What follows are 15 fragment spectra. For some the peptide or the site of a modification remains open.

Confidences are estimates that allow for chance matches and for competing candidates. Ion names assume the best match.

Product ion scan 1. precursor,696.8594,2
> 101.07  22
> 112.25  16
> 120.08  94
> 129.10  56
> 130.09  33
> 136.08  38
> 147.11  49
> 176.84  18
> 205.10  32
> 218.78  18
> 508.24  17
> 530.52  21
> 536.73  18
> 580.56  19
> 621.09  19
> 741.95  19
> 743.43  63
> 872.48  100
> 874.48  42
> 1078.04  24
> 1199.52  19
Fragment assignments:
101.07 immonium Q
120.08 immonium F
129.10 y1-18
130.09 y1-17
147.11 y1
205.10 b2
743.43 y7
872.48 y8
Match: FGTSQEAANNILK (0.90)
PTMs: none
Mass error: -0.2 ppm
Cleavages seen: 4 of 12
Protein's organism: Flavobacterium johnsoniae
Residues the ladder does not order: F1-G2, T3-Q5, A7-L12

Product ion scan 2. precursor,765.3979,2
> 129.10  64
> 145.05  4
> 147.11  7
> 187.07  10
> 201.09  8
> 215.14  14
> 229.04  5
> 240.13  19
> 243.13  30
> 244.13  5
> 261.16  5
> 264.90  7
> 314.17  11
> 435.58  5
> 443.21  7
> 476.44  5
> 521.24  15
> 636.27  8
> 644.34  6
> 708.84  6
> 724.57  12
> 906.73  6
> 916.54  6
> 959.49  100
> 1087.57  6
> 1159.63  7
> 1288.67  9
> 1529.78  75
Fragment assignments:
129.10 y1-18
147.11 y1
201.09 int(EA)
215.14 a2
243.13 b2
244.13 y2-17
261.16 y2
314.17 b3
443.21 b4
521.24 y4
636.27 y5
644.34 y11(2+)
959.49 y8
1087.57 y9
1529.78 precursor
Match: LEAEKPIIDEMNK (0.99)
PTMs: none
Mass error: +0.4 ppm
Cleavages seen: 8 of 12
Residues the ladder does not order: L1-E2, P6-I8, E10-M11

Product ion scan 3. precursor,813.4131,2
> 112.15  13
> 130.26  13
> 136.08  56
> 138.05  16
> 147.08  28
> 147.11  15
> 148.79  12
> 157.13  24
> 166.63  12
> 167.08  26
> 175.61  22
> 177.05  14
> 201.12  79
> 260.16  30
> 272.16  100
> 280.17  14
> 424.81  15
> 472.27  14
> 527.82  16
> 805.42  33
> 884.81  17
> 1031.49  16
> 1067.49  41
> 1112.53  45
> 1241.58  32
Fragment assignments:
136.08 immonium Y
147.11 y1
201.12 b2
272.16 b3
805.42 y7
1112.53 y10
1241.58 y11
Match: SLAIESGYVM[Oxidation]NINAK (0.90)
PTMs: oxidation on M10
Mass error: -0.9 ppm
Cleavages seen: 6 of 14
Protein's organism: Flavobacterium johnsoniae
Residues the ladder does not order: S1-L2, S6-Y8, V9-A14

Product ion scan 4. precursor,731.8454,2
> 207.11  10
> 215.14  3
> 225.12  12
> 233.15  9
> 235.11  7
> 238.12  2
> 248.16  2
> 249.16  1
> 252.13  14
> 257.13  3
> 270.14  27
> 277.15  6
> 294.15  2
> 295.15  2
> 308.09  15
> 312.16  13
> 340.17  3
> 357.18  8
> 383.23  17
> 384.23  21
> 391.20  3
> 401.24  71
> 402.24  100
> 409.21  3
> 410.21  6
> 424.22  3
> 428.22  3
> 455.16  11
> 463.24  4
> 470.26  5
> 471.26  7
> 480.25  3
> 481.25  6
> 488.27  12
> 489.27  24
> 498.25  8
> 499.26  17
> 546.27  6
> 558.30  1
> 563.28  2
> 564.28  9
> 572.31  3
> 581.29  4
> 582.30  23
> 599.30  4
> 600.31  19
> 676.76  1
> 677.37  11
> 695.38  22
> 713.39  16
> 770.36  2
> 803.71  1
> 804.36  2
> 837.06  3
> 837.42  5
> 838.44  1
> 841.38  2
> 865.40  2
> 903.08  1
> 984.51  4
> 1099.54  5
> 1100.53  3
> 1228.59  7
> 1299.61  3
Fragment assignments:
207.11 a2
235.11 b2
248.16 y2
984.51 y8
1099.54 y9
1228.59 y10
1299.61 y11
Match: YAEDFNTNFITK (0.90)
PTMs: none
Mass error: -0.9 ppm
Cleavages seen: 5 of 11
Protein's organism: Flavobacterium johnsoniae
Residues the ladder does not order: F5-I10, T11-K12

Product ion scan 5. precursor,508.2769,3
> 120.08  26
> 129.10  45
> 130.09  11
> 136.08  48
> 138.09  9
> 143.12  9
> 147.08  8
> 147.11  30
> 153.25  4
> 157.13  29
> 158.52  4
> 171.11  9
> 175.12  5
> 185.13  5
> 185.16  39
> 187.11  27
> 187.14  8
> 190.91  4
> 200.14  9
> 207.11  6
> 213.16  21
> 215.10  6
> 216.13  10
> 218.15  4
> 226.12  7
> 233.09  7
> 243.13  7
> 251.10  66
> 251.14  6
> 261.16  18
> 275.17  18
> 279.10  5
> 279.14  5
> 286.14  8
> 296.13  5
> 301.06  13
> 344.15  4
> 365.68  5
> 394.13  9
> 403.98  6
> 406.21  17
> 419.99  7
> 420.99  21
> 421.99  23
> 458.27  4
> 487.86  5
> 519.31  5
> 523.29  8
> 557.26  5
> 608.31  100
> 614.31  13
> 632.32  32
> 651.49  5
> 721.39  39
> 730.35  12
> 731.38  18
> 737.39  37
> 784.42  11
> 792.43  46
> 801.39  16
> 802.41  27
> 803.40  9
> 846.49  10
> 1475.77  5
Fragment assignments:
129.10 y1-18
130.09 y1-17
138.09 y3(2+)
147.11 y1
200.14 y2-18
216.13 b2
218.15 y2
275.17 y3
406.21 y4
458.27 b4
608.31 y6
614.31 b6-18
632.32 b6
721.39 y7
731.38 b7
784.42 b8-18
792.43 y8
Match: SKLESSVAITTMGAK (0.99)
PTMs: none
Mass error: +1.1 ppm
Cleavages seen: 10 of 14
Protein's organism: Flavobacterium johnsoniae
Residues the ladder does not order: S1-K2, L3-E4

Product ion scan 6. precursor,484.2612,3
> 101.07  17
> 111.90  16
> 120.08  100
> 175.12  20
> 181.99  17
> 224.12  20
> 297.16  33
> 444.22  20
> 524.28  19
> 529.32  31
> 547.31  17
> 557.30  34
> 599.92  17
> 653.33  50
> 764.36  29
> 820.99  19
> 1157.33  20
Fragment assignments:
101.07 immonium Q
120.08 immonium F
175.12 y1
297.16 int(PQA)
524.28 y4
529.32 a5
557.30 b5
653.33 y5
764.36 y6-17
Match: LPQAFIQEFTTR (0.90)
PTMs: none
Mass error: +0.1 ppm
Cleavages seen: 4 of 11
Protein's organism: Flavobacterium johnsoniae
Residues the ladder does not order: L1-F5, I6-Q7, F9-T11

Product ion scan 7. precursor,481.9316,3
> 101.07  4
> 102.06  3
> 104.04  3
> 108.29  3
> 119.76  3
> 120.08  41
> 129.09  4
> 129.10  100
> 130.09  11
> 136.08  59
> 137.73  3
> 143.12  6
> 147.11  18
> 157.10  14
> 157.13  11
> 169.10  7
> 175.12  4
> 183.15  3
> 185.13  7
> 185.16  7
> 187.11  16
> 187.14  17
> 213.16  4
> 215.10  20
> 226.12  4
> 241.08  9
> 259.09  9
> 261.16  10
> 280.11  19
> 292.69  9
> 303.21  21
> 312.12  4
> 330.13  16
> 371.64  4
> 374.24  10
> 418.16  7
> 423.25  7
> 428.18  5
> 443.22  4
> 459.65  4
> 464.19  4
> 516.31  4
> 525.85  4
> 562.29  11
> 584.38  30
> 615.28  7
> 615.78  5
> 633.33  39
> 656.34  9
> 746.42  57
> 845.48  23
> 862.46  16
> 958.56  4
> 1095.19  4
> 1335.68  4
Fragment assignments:
102.06 immonium E
129.10 a2
157.10 b2
175.12 y1
303.21 y2
312.12 int(EEA-18)
330.13 int(EEA)
423.25 y8(2+)
443.22 int(EEAI)
562.29 y5
633.33 y6
746.42 y7
845.48 y8
958.56 y9
Match: GVEEAIVIAGSDKR (0.99)
PTMs: none
Mass error: +0.0 ppm
Cleavages seen: 8 of 13
Protein's organism: Flavobacterium johnsoniae
Residues the ladder does not order: G1-V2, E3-A5, G10-D12

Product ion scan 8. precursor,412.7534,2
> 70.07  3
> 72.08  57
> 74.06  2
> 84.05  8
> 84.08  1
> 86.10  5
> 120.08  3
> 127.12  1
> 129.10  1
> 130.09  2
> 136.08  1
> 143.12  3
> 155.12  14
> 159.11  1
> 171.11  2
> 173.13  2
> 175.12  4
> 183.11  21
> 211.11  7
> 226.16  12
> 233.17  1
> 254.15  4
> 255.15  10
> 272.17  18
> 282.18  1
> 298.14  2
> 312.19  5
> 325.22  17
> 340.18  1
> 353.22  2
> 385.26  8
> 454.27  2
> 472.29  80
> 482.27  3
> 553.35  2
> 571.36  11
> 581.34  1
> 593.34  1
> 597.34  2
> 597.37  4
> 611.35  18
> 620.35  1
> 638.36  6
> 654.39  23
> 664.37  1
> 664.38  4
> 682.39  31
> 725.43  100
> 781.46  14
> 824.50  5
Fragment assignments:
72.08 immonium V
84.05 immonium E-18
84.08 immonium K-17
86.10 immonium L/I
129.10 y1-18
130.09 y1-17
143.12 a2
171.11 b2
282.18 b3-17
654.39 y5
725.43 y6
824.50 precursor
Match: VAKHEIK (0.65)

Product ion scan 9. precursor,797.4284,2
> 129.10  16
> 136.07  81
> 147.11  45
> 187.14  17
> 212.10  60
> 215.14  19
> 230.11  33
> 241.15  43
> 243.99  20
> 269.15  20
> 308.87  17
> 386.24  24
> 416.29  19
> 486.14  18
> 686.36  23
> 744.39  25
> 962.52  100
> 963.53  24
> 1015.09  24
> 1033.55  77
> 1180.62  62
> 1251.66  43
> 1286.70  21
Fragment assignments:
129.10 y1-18
147.11 y1
212.10 b3-18
230.11 b3
416.29 y4
962.52 y10
1033.55 y11
1180.62 y12
1251.66 y13
Match: GTAIAFAGSSISDAVVK (0.90)
PTMs: none
Mass error: +0.8 ppm
Cleavages seen: 7 of 16
Protein's organism: Flavobacterium johnsoniae
Residues the ladder does not order: G1-A3, G8-D13, A14-V16

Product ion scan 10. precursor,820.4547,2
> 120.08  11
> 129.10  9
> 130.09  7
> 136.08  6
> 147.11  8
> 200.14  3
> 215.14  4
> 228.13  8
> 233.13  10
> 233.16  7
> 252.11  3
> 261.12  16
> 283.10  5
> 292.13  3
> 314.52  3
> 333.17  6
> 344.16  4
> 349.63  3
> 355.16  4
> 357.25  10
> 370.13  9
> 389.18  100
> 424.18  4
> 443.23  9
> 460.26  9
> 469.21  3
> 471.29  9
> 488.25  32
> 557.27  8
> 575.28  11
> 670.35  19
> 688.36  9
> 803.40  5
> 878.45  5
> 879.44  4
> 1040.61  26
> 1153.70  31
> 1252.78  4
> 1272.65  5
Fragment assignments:
129.10 y1-18
130.09 y1-17
147.11 y1
283.10 b3-18
344.16 int(SQQ)
357.25 y3
370.13 b4-18
469.21 b5-18
471.29 y4
1040.61 y9
1153.70 y10
Match: EGNSVISQQILNPIK (0.90)
PTMs: none
Mass error: +0.5 ppm
Cleavages seen: 5 of 14
Protein's organism: Flavobacterium johnsoniae
Residues the ladder does not order: E1-V5, S7-L11, P13-I14

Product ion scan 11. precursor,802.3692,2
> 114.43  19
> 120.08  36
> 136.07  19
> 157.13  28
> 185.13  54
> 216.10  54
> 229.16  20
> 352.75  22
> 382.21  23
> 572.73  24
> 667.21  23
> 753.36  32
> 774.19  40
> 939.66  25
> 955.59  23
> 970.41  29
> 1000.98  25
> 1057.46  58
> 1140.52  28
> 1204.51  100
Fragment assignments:
120.08 immonium F
157.13 a2
185.13 b2
216.10 int(SQ)
382.21 b4-18
970.41 y8
1057.46 y9
1140.52 y10-64
1204.51 y10
Match: IASQFSDFTM[Oxidation]ESPK (0.90)
PTMs: oxidation on M10
Mass error: +0.2 ppm
Cleavages seen: 4 of 13
Protein's organism: Flavobacterium johnsoniae
Residues the ladder does not order: I1-A2, S3-Q4, D7-K14

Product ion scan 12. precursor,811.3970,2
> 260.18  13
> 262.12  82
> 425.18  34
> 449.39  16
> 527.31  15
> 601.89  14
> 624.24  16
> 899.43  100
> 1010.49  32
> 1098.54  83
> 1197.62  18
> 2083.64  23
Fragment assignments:
262.12 b2
425.18 b3
899.43 y8
1010.49 y9-17
1098.54 y10
1197.62 y11
Match: FNYVAQPEDNISPK (0.90)
PTMs: none
Mass error: +0.7 ppm
Cleavages seen: 4 of 13
Protein's organism: Flavobacterium johnsoniae
Residues the ladder does not order: F1-N2, A5-Q6, P7-K14

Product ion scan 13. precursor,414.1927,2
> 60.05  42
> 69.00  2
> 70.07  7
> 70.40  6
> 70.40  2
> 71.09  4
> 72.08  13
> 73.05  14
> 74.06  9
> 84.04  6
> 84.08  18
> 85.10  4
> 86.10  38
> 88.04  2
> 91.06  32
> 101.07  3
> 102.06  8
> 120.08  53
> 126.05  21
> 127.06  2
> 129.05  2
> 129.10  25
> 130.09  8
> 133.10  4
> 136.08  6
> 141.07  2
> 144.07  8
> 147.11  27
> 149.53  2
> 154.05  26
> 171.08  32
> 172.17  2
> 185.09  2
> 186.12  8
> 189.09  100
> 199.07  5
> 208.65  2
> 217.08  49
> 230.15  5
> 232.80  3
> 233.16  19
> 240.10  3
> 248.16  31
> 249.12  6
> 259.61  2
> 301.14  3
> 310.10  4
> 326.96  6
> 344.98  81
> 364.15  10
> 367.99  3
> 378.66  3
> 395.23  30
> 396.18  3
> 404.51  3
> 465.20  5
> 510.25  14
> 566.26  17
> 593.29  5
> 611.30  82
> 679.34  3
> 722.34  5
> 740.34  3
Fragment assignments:
60.05 a1
74.06 immonium T
84.04 immonium E-18
84.08 immonium K-17
88.04 immonium D
102.06 immonium E
120.08 immonium F
129.10 y1-18
130.09 y1-17
147.11 y1
189.09 a2
199.07 b2-18
217.08 b2
230.15 y2-18
248.16 y2
249.12 int(FT)
364.15 int(TDF)
395.23 y3
465.20 int(TDFT)
510.25 y4
593.29 y5-18
611.30 y5
722.34 y6-18
740.34 y6
Match: SETDFTK (0.99)
PTMs: none
Mass error: -0.0 ppm
Cleavages seen: 6 of 6
Residues the ladder does not order: none

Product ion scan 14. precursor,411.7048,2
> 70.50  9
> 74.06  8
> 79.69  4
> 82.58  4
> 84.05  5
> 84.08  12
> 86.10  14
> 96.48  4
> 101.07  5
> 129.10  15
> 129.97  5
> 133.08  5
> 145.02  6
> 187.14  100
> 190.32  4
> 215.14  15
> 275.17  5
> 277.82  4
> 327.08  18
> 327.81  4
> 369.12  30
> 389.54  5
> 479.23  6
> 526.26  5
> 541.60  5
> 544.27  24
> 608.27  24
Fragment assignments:
74.06 a1
84.05 immonium E-18
84.08 immonium K-17
86.10 immonium L/I
129.10 y1-18
187.14 a2
215.14 b2
275.17 y3
479.23 y5
544.27 y6-64
608.27 y6
Match: TLEGM[Oxidation]GAK (0.90)
PTMs: oxidation on M5
Mass error: -0.3 ppm
Cleavages seen: 3 of 7
Residues the ladder does not order: T1-L2, G4-M5, G6-K8

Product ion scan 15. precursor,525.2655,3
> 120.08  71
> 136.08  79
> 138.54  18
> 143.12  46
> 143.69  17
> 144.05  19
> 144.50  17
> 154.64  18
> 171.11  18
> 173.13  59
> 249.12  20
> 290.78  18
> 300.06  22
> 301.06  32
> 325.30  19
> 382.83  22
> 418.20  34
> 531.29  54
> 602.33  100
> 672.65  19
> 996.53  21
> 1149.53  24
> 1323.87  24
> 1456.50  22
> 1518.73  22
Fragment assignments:
418.20 y3
531.29 y4
602.33 y5
Match: TTNAPTSDALALENR (0.60)

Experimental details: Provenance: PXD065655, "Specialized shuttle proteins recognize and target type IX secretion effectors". Source organism: Flavobacterium johnsoniae. Proteins were cut into peptides with trypsin. The data come from Q Exactive Plus. Processing: isotope clusters collapsed and converted to charge 1; other peaks left as measured.